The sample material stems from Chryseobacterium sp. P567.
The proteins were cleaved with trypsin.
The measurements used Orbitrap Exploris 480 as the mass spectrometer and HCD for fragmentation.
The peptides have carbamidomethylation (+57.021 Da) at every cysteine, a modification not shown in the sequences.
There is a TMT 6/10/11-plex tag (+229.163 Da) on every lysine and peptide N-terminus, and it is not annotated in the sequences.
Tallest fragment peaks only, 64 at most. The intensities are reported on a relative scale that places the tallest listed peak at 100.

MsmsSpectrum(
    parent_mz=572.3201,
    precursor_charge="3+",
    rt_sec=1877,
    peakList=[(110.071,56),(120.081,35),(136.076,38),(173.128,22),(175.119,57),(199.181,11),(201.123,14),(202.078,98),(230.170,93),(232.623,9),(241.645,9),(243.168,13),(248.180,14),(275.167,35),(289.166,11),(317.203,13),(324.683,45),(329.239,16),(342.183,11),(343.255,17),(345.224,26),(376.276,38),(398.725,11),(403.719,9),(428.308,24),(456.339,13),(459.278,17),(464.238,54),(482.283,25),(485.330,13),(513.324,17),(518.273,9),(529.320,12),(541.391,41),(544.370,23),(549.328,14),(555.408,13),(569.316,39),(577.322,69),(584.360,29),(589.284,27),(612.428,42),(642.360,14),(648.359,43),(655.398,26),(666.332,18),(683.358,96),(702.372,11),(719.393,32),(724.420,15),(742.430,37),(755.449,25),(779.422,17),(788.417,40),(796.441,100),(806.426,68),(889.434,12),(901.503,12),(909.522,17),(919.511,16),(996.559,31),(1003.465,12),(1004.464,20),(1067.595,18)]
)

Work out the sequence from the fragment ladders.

From precursor m/z 572.3201 and charge 3+, the neutral mass comes to 1713.938 Da.

y series, C-terminal end first, starting from the mass of water plus a proton (19.018):
y1 175.119: +156.101 = R
y3 345.224: +170.105 = a gap that may be A + V, or G + L/I (this step gives no order)
y4 482.283: +137.059 = H
y5 569.316: +87.033 = S
y6 683.358: +114.042 = N
y7 796.441: +113.083 = L/I
y8 909.522: +113.081 = L/I
y9 996.559: +87.037 = S
y10 1067.595: +71.036 = A
From the last y ion to the whole peptide (MH+): 647.35 = an unassigned stretch

b series (read from the N-terminus; start 1.007, a proton):
b1 317.203: +316.196 = S with the terminal +229.16
b2 464.238: +147.035 = M(+15.99)
b3 577.322: +113.084 = L/I
b4 648.359: +71.037 = A
b5 719.393: +71.034 = A
b6 806.426: +87.033 = S
b7 919.511: +113.085 = L/I

From these steps alone: SM[Oxidation]LAASLLNSH(170.105 Da)R. L = Leu or Ile.

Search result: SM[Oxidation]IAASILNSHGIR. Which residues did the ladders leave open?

GI weighs 170.106, for the gap of 170.105.
The peptide's calculated mass is 1713.940 Da.

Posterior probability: 99%
Matched peaks: 175.119 -> y1, 345.224 -> y3, 482.283 -> y4, 241.645 -> y4^2, 569.316 -> y5, 683.358 -> y6, 342.183 -> y6^2, 796.441 -> y7, 398.725 -> y7^2, 909.522 -> y8, 996.559 -> y9, 1067.595 -> y10, 317.203 -> b1, 464.238 -> b2, 577.322 -> b3, 648.359 -> b4, 719.393 -> b5, 806.426 -> b6, 919.511 -> b7, 666.332 -> y6-17, 779.422 -> y7-17, 513.324 -> b3-64, 584.360 -> b4-64, 655.398 -> b5-64, 742.430 -> b6-64, 788.417 -> b6-18, 901.503 -> b7-18, 549.328 -> a3, 173.128 -> int SI-28, 201.123 -> int SI, 110.071 -> Imm-H, 230.170 -> whole tag